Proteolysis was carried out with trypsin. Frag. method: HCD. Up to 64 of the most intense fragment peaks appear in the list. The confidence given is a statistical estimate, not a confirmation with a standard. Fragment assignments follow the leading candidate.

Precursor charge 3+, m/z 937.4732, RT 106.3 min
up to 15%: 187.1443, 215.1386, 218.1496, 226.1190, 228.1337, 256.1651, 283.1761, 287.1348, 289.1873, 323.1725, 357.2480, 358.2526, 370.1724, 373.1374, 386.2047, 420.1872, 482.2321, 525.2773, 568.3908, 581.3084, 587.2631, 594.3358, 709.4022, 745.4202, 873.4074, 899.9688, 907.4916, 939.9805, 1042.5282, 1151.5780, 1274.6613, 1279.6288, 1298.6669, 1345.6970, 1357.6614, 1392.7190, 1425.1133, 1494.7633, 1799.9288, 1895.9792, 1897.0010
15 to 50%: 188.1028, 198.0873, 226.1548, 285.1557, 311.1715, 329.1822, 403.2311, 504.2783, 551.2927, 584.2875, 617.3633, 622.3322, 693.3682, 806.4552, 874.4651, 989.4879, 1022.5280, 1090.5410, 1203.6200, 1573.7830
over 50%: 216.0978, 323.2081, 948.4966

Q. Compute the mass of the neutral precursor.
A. Take the m/z, subtract 1.00728, multiply what remains by 3, and you get 2809.398 Da.

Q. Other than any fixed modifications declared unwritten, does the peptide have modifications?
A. No, none to report.

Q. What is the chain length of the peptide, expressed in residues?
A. 28 residues.

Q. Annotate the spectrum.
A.
- 218.1496: y2 +AK
- 289.1873: y3 +A
- 403.2311: y4 +N
- 504.2783: y5 +T
- 617.3633: y6 +L
- 745.4202: y7 +Q
- 874.4651: y8 +E
- 989.4879: y9 +D
- 1090.5410: y10 +T
- 1203.6200: y11 +L
- 1274.6613: y12 +A
- 1345.6970: y13 +A
- 1573.7830: y16 +GGN
- 899.9688: y18^2+ +PK
- 1895.9792: y19 +P
- 948.4966: y19^2+
- 1042.5282: y21^2+ +GM
- 216.0978: b2 +NT
- 329.1822: b3 +I
- 386.2047: y4-NH3
- 939.9805: y19-NH3^2+
- 198.0873: b2-H2O
- 311.1715: b3-H2O
- 482.2321: b5-H2O
- 188.1028: a2
- 187.1443: internal TI-CO
- 215.1386: internal TI
- 226.1548: internal PK
- 228.1337: internal IN
- 256.1651: internal AAL
- 283.1761: internal PKG
- 285.1557: internal ING
- 287.1348: internal TNA
- 323.2081: internal PPK
- 373.1374: internal DEQ
- 525.2773: internal PKGGNA
- 551.2927: internal PPKGGN

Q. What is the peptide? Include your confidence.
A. {"NTINGLNGMPPKGGNAALTDEQLTNAAK": 0.99}

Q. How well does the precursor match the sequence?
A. The theoretical value, m/z 937.4749, yields a relative error of -1.8 ppm.

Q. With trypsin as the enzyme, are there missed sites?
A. 1, C-terminal to K12.

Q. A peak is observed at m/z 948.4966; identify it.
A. At m/z 948.4966: y19^2+, corresponding to the last 19 residues (PPKGGNAALTDEQLTNAAK), charge 2+.

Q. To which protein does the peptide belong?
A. Cytochrome c-555, membrane-bound (CT0073, Q8KG95), residues 109 to 136.